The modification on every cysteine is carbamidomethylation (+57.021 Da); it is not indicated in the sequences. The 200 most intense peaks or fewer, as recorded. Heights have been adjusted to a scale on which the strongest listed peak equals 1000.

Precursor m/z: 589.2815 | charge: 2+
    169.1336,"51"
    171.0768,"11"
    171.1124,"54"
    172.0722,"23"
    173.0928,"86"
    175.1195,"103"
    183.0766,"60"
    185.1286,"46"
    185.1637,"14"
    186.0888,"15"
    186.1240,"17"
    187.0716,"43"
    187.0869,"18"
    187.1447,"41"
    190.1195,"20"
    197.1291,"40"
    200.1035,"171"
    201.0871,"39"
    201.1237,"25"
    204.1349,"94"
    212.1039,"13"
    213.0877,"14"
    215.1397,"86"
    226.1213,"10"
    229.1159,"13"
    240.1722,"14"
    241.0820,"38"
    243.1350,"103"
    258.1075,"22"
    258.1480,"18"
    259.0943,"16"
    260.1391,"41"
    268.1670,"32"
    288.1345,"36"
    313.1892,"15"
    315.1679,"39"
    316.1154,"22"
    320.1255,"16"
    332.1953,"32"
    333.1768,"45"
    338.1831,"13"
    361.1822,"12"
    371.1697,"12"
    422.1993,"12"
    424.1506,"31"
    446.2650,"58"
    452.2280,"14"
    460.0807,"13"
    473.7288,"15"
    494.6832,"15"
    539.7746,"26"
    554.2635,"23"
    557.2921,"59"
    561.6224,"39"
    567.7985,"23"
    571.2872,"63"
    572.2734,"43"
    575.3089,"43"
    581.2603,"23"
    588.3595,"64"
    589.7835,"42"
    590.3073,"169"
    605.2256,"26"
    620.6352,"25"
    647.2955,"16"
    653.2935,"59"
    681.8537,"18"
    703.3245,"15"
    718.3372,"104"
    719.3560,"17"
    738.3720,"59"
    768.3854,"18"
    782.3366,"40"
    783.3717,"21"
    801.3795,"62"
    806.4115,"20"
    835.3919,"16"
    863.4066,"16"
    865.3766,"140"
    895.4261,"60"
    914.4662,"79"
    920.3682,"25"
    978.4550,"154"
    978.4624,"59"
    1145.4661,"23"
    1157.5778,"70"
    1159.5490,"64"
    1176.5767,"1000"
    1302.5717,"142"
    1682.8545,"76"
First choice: AQIM[Oxidation]ADDIER
Conf.: very high
Other candidates: none
Modified residues: oxidation on M4
Theoretical neutral mass: 1176.5445 Da
Source protein: Pyrimidine-specific ribonucleoside hydrolase RihA (rihA, A0A330GCG9)
Residues: 195-204
Fragment matches: y(1) 175.1195; b(2)-NH3 183.0766; b(2) 200.1035; b(3) 313.1892; y(5) 647.2955; y(6) 718.3372; y(7)-CH4SO 801.3795; y(7) 865.3766; y(8)-CH4SO 914.4662; y(8) 978.4550

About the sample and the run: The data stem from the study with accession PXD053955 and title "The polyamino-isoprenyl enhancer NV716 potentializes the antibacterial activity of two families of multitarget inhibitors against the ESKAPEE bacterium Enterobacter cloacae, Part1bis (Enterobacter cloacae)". Sample: Enterobacter cloacae. The digesting enzyme was trypsin. Instrument used: Q Exactive Plus. Where isotope peaks gave a fragment's charge, it was converted to its singly charged m/z.